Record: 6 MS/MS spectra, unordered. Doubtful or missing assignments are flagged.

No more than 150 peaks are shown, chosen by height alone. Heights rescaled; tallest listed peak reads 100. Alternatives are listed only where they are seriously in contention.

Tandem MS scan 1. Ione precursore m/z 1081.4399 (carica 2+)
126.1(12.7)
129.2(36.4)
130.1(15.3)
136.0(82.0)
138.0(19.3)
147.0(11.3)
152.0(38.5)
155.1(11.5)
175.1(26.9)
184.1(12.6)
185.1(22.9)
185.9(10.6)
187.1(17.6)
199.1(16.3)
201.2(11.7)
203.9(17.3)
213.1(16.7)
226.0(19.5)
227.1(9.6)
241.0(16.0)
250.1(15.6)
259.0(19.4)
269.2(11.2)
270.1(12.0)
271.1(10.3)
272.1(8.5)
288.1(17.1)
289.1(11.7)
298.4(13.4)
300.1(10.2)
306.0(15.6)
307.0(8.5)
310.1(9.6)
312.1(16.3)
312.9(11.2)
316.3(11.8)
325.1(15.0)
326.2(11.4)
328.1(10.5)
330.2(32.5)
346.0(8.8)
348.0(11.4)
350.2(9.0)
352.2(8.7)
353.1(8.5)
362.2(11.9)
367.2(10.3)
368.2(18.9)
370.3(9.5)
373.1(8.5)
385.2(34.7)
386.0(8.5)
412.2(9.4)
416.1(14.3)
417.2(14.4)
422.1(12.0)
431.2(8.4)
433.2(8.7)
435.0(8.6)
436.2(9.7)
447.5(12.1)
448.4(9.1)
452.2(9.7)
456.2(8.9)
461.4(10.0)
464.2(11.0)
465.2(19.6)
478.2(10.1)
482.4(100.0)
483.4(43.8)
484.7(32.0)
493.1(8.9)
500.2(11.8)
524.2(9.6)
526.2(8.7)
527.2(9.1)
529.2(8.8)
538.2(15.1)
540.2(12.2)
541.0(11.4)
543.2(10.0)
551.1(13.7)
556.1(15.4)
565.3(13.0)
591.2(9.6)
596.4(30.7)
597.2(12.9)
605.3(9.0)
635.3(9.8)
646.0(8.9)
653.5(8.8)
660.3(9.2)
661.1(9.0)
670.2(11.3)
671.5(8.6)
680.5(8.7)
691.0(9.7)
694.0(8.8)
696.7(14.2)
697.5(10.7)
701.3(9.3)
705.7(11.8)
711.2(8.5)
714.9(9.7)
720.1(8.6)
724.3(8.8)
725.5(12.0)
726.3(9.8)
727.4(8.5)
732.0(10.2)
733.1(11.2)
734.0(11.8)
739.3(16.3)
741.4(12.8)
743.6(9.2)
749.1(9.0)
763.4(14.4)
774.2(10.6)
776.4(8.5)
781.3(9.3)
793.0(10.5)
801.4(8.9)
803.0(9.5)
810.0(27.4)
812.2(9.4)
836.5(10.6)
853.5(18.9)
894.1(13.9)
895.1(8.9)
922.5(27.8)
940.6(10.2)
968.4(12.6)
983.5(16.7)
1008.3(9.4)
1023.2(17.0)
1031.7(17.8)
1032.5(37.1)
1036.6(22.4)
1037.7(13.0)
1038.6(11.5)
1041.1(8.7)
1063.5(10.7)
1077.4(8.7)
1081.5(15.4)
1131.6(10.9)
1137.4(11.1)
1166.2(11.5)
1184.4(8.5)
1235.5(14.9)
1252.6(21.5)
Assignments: nothing assigned
Candidate peptides: not identified

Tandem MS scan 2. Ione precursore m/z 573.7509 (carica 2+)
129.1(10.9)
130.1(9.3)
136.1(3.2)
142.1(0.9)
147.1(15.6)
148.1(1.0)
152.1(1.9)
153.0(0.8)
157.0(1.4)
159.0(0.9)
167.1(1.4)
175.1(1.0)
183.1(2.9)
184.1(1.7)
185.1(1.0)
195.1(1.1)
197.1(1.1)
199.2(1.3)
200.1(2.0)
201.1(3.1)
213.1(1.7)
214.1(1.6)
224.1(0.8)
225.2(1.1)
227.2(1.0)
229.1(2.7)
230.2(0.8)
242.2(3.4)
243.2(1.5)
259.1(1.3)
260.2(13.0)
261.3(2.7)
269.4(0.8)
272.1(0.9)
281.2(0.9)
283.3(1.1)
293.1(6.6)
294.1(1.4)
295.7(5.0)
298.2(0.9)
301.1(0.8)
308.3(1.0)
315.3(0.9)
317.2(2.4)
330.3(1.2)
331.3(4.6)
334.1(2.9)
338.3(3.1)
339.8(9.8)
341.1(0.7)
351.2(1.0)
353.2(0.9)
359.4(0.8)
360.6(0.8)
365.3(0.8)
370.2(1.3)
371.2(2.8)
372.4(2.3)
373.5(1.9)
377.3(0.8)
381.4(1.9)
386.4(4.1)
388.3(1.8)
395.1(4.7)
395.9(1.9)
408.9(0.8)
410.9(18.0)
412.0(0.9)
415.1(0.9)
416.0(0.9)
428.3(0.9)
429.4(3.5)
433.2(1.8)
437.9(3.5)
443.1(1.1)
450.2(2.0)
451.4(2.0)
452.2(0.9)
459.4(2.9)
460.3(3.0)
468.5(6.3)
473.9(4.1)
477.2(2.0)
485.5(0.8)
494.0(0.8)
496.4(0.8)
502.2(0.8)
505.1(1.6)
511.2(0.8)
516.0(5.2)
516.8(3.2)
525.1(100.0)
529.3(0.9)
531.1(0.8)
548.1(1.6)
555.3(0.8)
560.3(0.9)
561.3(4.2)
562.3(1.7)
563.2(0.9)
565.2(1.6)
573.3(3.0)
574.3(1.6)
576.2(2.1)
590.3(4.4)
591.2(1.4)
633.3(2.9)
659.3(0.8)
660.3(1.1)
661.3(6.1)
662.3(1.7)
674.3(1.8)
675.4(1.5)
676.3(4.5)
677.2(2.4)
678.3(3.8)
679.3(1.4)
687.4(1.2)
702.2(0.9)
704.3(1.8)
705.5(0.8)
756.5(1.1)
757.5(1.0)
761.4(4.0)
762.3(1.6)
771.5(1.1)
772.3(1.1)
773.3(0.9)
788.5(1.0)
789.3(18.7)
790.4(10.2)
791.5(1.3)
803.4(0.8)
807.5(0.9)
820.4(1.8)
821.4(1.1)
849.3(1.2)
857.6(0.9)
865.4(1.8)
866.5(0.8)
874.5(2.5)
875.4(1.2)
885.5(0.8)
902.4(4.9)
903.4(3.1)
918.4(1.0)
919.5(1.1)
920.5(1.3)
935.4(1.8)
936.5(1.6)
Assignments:
129.1 y1-H2O
147.1 y1
183.1 b2-H2O
201.1 b2
317.2 y5++
331.3 y3-H3PO4
576.2 y4
633.3 y5
761.4 y7
762.3 y7 isotope
874.5 y8
875.4 y8 isotope
Candidate peptides: {"EAALGAGFS(+79.97)DK picked at isotope +1": "99%"}

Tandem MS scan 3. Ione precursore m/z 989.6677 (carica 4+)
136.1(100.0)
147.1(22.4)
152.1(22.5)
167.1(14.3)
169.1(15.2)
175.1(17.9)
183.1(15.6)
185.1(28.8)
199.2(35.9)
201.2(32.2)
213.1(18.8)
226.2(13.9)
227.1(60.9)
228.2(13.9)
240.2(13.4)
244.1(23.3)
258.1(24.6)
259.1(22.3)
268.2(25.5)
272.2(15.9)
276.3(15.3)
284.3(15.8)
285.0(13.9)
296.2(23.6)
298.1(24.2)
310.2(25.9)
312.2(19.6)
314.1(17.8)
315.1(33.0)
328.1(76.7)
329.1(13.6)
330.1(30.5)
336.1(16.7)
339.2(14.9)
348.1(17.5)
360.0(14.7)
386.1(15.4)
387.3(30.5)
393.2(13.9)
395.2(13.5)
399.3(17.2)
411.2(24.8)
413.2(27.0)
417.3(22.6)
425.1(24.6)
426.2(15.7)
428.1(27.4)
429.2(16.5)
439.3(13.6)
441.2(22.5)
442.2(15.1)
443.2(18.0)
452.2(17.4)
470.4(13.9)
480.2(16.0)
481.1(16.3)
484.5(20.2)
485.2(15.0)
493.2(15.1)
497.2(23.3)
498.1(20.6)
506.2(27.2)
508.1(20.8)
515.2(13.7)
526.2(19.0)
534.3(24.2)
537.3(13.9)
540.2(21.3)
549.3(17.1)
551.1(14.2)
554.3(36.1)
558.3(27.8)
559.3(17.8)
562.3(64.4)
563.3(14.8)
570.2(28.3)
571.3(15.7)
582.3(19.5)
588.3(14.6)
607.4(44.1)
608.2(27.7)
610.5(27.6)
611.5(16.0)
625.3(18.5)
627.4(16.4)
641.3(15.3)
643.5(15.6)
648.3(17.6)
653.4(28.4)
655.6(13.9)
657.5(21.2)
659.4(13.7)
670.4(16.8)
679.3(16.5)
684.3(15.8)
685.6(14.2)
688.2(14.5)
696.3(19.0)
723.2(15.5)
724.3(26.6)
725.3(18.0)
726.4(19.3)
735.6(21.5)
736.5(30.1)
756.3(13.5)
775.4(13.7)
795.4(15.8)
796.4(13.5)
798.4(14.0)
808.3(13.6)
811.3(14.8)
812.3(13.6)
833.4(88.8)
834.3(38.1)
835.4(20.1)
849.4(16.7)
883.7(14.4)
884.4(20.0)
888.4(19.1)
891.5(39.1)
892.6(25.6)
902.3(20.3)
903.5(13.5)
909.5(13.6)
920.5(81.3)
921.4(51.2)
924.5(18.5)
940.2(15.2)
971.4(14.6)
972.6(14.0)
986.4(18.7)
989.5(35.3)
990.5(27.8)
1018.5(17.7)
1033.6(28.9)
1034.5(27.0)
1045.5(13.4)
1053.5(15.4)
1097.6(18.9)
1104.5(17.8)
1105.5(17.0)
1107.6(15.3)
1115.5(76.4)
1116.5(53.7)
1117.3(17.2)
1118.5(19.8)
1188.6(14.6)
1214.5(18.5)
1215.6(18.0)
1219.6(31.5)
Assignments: nothing assigned
Candidate peptides: unidentified

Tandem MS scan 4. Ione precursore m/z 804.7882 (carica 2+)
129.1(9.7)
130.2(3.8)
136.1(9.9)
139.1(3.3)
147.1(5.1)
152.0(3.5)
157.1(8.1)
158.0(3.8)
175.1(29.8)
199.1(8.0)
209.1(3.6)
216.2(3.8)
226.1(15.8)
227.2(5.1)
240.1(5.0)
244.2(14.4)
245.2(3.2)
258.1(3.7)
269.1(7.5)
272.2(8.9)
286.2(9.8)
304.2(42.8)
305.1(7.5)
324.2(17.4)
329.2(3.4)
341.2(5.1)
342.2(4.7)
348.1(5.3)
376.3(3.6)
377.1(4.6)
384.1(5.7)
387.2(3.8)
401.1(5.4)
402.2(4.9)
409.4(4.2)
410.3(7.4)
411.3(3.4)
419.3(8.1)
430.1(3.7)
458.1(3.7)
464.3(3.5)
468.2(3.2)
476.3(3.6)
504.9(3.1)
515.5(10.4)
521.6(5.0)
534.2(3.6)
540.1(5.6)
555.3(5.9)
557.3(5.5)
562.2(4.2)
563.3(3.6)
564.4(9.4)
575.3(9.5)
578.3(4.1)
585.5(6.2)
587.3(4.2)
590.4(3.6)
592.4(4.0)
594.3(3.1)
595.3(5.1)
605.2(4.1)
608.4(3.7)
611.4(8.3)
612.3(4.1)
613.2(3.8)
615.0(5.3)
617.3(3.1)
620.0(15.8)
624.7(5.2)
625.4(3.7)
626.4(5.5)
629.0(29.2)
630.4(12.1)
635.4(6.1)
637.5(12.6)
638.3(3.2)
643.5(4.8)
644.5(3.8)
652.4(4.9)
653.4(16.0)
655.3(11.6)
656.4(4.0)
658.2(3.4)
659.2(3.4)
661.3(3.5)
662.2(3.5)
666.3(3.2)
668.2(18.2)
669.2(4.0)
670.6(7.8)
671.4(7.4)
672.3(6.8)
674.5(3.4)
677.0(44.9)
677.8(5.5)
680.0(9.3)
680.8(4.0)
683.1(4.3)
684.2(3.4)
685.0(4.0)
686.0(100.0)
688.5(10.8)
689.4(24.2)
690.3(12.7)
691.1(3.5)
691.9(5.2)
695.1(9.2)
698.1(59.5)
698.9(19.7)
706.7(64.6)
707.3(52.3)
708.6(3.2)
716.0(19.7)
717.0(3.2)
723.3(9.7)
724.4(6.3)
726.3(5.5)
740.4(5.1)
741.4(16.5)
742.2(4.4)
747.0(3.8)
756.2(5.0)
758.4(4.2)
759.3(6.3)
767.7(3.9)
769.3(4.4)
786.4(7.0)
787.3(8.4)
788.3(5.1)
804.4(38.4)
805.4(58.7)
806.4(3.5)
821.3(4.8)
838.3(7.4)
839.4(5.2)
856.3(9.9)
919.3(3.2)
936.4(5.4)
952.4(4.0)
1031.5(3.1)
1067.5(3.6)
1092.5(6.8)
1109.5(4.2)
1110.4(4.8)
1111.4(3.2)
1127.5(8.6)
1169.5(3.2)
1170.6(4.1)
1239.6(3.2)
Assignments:
129.1 a1
157.1 y1-H2O
175.1 y1
216.2 a2
226.1 b2-H2O
244.2 b2
286.2 y2-H2O
304.2 y2
324.2 b3-NH3
341.2 b3
410.3 b4-H3PO4
419.3 y3
575.3 y4
653.4 b10++
658.2 b5-NH3
787.3 b6-NH3 or y6-H2O
821.3 b7-H3PO4
919.3 b7
936.4 b8-H3PO4
1092.5 b9-H3PO4
Candidate peptides: {"RSPS(+79.97)S(+79.97)EDDRDER": "45%", "RS(+79.97)PSS(+79.97)EDDRDER": "35%", "RS(+79.97)PS(+79.97)SEDDRDER": "15%"}
These differ only in where the modification sits.

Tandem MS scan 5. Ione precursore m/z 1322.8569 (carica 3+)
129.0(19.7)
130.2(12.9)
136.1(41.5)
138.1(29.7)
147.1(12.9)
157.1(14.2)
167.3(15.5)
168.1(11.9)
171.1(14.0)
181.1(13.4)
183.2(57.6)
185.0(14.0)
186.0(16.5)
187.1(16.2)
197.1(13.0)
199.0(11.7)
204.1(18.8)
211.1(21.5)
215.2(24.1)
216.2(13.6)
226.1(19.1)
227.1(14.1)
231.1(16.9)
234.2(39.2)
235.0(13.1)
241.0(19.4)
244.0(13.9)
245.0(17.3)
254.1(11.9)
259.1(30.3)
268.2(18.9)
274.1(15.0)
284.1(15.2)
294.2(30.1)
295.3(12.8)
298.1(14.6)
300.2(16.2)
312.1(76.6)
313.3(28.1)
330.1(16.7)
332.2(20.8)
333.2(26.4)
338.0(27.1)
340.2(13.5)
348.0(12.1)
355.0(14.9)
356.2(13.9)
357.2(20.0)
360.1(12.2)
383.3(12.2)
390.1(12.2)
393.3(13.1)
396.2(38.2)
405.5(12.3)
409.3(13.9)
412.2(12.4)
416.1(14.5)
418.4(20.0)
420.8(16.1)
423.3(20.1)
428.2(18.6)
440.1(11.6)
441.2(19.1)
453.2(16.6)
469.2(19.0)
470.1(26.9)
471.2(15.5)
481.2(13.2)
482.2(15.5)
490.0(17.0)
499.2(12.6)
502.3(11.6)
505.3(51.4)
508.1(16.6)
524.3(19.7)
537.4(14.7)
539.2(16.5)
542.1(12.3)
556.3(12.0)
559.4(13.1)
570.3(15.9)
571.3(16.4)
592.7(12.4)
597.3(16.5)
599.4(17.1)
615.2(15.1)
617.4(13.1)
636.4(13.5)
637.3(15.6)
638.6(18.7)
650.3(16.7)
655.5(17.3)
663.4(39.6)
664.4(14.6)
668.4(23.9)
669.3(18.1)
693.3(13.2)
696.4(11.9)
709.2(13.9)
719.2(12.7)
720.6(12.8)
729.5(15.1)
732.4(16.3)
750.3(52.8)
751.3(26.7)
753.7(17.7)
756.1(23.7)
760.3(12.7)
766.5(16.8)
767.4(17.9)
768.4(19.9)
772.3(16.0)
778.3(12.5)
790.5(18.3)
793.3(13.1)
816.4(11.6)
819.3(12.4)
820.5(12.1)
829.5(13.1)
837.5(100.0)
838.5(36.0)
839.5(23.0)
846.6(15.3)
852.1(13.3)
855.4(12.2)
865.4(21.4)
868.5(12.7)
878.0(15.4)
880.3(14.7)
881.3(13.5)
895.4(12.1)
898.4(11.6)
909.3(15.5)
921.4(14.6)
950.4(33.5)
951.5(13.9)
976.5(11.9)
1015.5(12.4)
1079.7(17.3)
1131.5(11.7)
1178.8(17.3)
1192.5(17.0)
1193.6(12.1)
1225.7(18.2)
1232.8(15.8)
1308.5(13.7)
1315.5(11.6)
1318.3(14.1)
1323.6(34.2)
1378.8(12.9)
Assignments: nothing assigned
Candidate peptides: no peptide assigned

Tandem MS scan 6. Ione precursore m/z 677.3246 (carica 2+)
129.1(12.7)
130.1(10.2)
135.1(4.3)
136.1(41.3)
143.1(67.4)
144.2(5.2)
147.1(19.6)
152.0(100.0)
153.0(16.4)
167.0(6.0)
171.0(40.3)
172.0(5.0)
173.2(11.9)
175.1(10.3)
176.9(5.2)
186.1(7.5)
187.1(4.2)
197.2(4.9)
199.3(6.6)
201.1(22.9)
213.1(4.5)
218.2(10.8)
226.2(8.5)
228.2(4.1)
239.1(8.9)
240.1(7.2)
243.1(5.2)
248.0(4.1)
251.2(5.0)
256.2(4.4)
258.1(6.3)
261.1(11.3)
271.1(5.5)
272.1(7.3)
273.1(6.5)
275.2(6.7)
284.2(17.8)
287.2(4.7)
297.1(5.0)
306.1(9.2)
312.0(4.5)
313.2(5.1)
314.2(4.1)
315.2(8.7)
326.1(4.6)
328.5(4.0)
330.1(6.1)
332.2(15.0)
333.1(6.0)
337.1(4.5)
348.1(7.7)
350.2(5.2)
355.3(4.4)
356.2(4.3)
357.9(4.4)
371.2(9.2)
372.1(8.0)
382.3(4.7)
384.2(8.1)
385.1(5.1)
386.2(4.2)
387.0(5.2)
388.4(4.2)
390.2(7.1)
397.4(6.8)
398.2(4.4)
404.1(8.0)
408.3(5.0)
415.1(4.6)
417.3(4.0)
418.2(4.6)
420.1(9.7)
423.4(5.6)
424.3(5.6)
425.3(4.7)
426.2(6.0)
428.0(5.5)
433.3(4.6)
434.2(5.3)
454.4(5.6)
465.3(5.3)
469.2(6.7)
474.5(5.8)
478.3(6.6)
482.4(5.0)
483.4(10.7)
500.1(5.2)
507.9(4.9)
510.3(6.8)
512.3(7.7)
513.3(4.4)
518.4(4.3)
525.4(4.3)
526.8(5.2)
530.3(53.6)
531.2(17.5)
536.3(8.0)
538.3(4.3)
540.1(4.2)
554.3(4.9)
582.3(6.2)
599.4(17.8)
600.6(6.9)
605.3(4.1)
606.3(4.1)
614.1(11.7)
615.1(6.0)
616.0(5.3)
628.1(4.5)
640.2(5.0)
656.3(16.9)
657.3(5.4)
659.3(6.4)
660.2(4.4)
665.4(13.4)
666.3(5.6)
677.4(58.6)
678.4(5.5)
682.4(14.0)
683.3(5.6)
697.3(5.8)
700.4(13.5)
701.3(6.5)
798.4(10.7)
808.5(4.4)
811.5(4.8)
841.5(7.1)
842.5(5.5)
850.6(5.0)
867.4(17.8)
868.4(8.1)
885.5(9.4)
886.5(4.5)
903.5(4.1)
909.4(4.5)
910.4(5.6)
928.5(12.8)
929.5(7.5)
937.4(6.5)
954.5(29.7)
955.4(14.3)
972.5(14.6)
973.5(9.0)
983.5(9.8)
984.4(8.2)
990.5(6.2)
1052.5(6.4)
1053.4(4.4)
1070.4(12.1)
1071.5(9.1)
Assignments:
129.1 y1-H2O
143.1 a2
147.1 y1
171.0 b2
201.1 y2-NH3
218.2 y2
256.2 a3
284.2 b3
332.2 y3
371.2 b4
433.3 y4
512.3 y5-H2O
530.3 y5
531.2 y5 isotope
538.3 b6-H2O
599.4 y6-H3PO4
697.3 y6
700.4 y7-H3PO4
701.3 y7-H3PO4 isotope
798.4 y7
909.4 y8-NH3
972.5 y10-H3PO4
973.5 y10-H3PO4 isotope
983.5 y9
1070.4 y10
1071.5 y10 isotope
Candidate peptides: {"GLLSGQTS(+79.97)PTNAK": "99%"}

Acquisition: Sample organism: Mus musculus. Which instrument? Orbitrap Fusion Lumos. Expect fragment mass errors of up to 0.5 m/z.